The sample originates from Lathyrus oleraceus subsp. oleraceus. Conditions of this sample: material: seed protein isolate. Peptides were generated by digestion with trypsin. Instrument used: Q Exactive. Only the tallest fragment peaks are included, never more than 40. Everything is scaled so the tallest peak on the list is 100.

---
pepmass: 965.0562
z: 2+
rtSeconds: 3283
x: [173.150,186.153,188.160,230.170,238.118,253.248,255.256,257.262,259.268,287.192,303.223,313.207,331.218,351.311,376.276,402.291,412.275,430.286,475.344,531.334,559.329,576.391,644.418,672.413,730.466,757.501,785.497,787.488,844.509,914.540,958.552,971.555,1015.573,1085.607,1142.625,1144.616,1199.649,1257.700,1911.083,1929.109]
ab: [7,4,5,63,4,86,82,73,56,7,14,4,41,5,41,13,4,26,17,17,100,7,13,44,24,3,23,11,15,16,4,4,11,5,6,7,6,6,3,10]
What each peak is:
559.329 → b(3)
230.170 → tag ion
672.413 → b(4)
376.276 → y(1)
331.218 → b(1)
430.286 → b(2)
730.466 → y(5)
785.497 → b(5)
531.334 → a(3)
475.344 → y(2)
914.540 → b(6)
844.509 → y(7)
303.223 → a(1)
644.418 → a(4)
402.291 → a(2)
787.488 → y(6)
1015.573 → y(9)
1929.109 → precursor
576.391 → y(3)
1144.616 → y(10)
1199.649 → b(10)
1257.700 → y(11)
1142.625 → b(9)
1085.607 → b(8)
412.275 → b(2)-H2O
958.552 → y(8)
971.555 → b(7)
757.501 → a(5)
Matches:
* [TMT6plex]-TVEILEGNGGPGTVK[TMT6plex] [confident]
Calculated monoisotopic mass: 1928.0984 Da
Error: -0.3 ppm
Matched intensity: 62%
Backbone bonds with an ion: 13 of 14
Organism: Pisum sativum
Order not fixed by the main ion series: P11-G12